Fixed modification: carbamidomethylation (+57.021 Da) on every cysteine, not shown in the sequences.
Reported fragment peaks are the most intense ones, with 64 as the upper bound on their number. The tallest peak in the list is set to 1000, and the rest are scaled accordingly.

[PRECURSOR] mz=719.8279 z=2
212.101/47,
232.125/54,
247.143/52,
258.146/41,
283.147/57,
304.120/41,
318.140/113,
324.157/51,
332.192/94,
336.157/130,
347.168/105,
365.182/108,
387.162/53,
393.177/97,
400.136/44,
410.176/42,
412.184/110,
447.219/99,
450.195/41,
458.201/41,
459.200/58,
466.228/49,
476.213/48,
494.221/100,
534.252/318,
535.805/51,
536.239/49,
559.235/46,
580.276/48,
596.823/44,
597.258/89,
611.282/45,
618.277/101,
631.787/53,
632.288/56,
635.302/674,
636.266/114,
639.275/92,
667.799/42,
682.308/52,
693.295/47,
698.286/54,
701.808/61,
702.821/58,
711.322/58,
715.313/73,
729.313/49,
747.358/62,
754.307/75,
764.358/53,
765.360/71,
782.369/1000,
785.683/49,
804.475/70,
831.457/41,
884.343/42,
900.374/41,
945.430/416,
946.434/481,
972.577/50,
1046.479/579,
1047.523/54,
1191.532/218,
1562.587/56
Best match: GTAYTYFTSDNAK (99%)
Modifications: none
Mass error: +0.0 ppm
Share of listed intensity explained: 68%
Bond coverage: 7 of 12
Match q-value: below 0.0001
Protein match: ATP-dependent RNA helicase dbp2 (dbp2, P24782)
Organism: Schizosaccharomyces pombe
Observed mass: 1437.641 Da
Order not fixed by the main ion series: G1-Y4, N11-K13
What each peak is:
212.101/47 b3-H2O,
232.125/54 unassigned,
247.143/52 unassigned,
258.146/41 unassigned,
283.147/57 unassigned,
304.120/41 unassigned,
318.140/113 unassigned,
324.157/51 unassigned,
332.192/94 y3,
336.157/130 internal TAY,
347.168/105 unassigned,
365.182/108 a4,
387.162/53 unassigned,
393.177/97 b4,
400.136/44 unassigned,
410.176/42 unassigned,
412.184/110 internal TYF,
447.219/99 y4,
450.195/41 unassigned,
458.201/41 unassigned,
459.200/58 unassigned,
466.228/49 a5,
476.213/48 b5-H2O,
494.221/100 b5,
534.252/318 y5,
535.805/51 unassigned,
536.239/49 unassigned,
559.235/46 unassigned,
580.276/48 unassigned,
596.823/44 unassigned,
597.258/89 unassigned,
611.282/45 unassigned,
618.277/101 y6-NH3,
631.787/53 y11-H2O^2,
632.288/56 y11-H2O^2 M+1,
635.302/674 y6,
636.266/114 unassigned,
639.275/92 b6-H2O,
667.799/42 unassigned,
682.308/52 y12-H2O^2,
693.295/47 unassigned,
698.286/54 unassigned,
701.808/61 unassigned,
702.821/58 unassigned,
711.322/58 unassigned,
715.313/73 unassigned,
729.313/49 unassigned,
747.358/62 unassigned,
754.307/75 unassigned,
764.358/53 y7-H2O,
765.360/71 unassigned,
782.369/1000 y7,
785.683/49 unassigned,
804.475/70 unassigned,
831.457/41 unassigned,
884.343/42 unassigned,
900.374/41 unassigned,
945.430/416 y8,
946.434/481 y8 M+1,
972.577/50 unassigned,
1046.479/579 y9,
1047.523/54 unassigned,
1191.532/218 y10-H2O,
1562.587/56 unassigned

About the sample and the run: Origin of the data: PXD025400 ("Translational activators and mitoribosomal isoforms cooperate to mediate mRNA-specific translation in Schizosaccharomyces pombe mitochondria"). Taxonomy: Schizosaccharomyces pombe 927. The study identifies translational activators (Cbp7, Cbp8) and partners controlling Cytb and Cox1 synthesis in fission yeast mitochondria. cMyc-tagged Cbp7, Mrh5 and Ppr4 were immunoprecipitated from mitochondrial extracts, with an untagged wild type as control, and co-purifying proteins were identified by LC-MS/MS. Sample details: material: mitochondria; extract: anti-cMyc immunoprecipitate. The protein sample was treated with trypsin for digestion. The data come from timsTOF Pro.